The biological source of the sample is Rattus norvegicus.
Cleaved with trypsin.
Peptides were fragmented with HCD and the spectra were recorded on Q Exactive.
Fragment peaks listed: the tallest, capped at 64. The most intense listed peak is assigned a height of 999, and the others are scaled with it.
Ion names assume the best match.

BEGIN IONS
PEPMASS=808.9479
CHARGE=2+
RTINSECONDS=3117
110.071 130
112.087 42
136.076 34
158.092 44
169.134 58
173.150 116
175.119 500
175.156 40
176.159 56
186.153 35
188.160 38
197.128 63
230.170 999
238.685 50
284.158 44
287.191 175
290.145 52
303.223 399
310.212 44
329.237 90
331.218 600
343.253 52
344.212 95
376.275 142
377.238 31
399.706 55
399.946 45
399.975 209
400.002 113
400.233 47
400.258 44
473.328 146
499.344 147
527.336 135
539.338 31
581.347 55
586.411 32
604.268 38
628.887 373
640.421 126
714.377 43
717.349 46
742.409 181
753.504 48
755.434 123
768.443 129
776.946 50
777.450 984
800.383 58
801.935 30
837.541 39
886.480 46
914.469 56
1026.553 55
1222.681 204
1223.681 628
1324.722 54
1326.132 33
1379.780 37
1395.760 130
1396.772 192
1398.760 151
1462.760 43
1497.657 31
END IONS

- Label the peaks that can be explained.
  175.119: y1 +R
290.145: y2 +D
604.268: y5 +GQE
717.349: y6 +L
331.218: b1 +(tmt)-T
527.336: b3 +PV
640.421: b4 +L
753.504: b5 +L
158.092: y1-NH3
800.383: y7-CH4SO
1026.553: y9-CH4SO
1222.681: y11-CH4SO
303.223: a1
499.344: a3
776.946: p-CH4SO 2+
310.212: int PVL
112.087: Imm-R-NH3
230.170: intact tag

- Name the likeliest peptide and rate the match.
  - (tmt)-TPVLLM(ox)LGQEDR: 0.99

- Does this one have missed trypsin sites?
  None.

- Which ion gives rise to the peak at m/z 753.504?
  The ion at m/z 753.504 is b5, corresponding to the first 5 residues (TPVLL), charge 1+.